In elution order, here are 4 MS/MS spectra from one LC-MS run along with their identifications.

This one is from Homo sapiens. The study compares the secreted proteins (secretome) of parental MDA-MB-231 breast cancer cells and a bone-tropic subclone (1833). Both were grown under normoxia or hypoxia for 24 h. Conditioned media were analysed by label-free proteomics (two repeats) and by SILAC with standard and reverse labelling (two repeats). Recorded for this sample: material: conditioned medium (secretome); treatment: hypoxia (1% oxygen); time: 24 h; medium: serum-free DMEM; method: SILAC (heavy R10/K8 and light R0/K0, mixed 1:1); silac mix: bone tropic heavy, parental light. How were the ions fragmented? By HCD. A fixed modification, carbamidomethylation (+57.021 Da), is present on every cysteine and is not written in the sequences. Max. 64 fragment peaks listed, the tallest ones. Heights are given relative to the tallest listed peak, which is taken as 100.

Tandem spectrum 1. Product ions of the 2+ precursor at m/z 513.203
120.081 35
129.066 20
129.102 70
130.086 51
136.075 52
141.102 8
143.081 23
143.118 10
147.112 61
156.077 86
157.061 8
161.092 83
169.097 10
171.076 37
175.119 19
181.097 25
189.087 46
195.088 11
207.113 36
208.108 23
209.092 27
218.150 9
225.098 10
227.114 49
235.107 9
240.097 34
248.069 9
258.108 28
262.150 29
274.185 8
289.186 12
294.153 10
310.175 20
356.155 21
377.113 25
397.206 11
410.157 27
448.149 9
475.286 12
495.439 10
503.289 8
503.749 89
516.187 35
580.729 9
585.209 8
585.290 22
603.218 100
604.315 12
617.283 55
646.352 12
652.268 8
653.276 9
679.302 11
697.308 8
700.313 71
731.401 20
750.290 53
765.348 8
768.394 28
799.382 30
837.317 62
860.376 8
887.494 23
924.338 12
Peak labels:
ion	m/z
y1	156.077
y2	227.114
y3	356.155
y4	516.187
y5	603.218
y6	750.290
y7	837.317
b2	189.087
y5-H2O	585.209
y7-H2O^2+	410.157
b2-H2O	171.076
b3-H2O	258.108
a2	161.092
int(SCE)	377.113
int(SCEA)	448.149
F immonium	120.081
Candidate: TSSFSCEAH, 0.99

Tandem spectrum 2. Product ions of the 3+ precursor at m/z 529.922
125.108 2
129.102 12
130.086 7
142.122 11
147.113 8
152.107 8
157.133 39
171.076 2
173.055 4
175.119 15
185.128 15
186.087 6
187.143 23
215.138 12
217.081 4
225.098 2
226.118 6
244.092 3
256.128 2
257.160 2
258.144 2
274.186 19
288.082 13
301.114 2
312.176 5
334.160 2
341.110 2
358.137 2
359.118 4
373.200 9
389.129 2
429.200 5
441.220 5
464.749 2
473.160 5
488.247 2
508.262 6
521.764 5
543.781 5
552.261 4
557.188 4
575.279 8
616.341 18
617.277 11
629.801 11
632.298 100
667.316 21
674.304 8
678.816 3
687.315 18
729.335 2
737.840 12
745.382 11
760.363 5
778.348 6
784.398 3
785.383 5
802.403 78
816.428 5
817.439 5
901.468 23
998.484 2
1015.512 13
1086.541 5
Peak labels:
ion	m/z
y1	147.113
y5	616.341
y6	745.382
y7	802.403
y8	901.468
y9	1015.512
y9^2+	508.262
y10	1086.541
y10^2+	543.781
y12^2+	629.801
y13^2+	687.315
y14^2+	737.840
b2	215.138
y1-H2O	129.102
y1-NH3	130.086
y2-H2O	258.144
y7-H2O	784.398
y7-NH3	785.383
y9-NH3	998.484
y14-NH3^2+	729.335
a2	187.143
int(DG)	173.055
int(AN)	186.087
int(TD)	217.081
int(GDA)	244.092
int(DGD)	288.082
int(DAN)	301.114
int(GDAN)	358.137
int(DGDA)	359.118
int(TDGD)	389.129
Candidate: LTDGDANVGESRPEK, 0.99

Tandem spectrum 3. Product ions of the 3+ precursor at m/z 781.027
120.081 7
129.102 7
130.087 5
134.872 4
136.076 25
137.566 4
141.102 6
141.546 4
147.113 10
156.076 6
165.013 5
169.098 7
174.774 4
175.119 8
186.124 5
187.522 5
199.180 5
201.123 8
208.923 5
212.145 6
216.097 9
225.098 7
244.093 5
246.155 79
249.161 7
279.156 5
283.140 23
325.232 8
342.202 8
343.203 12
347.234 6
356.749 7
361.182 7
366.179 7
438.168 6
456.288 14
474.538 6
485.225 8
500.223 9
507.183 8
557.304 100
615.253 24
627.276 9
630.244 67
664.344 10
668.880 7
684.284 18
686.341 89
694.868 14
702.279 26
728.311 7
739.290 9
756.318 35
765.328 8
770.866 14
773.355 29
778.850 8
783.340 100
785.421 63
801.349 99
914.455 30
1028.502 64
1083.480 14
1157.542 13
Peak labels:
ion	m/z
y1	175.119
y2	246.155
y3	361.182
y5	557.304
y5^2+	279.156
y6	686.341
y7	785.421
y8	914.455
y9	1028.502
y10	1157.542
y14^2+	770.866
b2	225.098
b5	500.223
b6	615.253
b7	702.279
b8	801.349
b10^2+	485.225
b11	1083.480
b7-H2O	684.284
b8-H2O	783.340
a8	773.355
int(PA-CO)	141.102
int(PA)	169.098
int(NT)	216.097
int(EN)	244.093
int(PAN)	283.140
int(PANTEN)	627.276
F immonium	120.081
Candidate: HSFGADSVPANTENEVEPVDAR, 0.99

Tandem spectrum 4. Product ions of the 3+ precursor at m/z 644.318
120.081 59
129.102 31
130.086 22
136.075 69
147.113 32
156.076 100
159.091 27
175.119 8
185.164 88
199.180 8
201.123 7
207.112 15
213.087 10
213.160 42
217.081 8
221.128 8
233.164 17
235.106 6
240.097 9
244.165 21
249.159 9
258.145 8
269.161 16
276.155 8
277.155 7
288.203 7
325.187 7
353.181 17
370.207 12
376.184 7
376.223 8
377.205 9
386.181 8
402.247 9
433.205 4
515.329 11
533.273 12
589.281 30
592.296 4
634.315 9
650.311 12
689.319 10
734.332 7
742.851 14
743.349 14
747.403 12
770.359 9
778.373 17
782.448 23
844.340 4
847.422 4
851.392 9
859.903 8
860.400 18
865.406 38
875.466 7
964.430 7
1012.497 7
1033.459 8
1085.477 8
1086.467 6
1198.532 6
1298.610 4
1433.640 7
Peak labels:
ion	m/z
y1	156.076
y2	269.161
y3	370.207
y4	533.273
y5	634.315
y6	747.403
y7	875.466
y10^2+	592.296
y11	1298.610
y12^2+	742.851
y13^2+	778.373
y14^2+	859.903
b2	213.160
b3	376.223
y12-NH3^2+	734.332
y14-NH3^2+	851.392
a2	185.164
int(YA-CO)	207.112
int(YA)	235.106
int(LY-CO)	249.159
int(LY)	277.155
Y immonium	136.075
W immonium	159.091
y12^2+ 13C	743.349
Candidate: VLYAWDNGHQLTYTLH, 0.99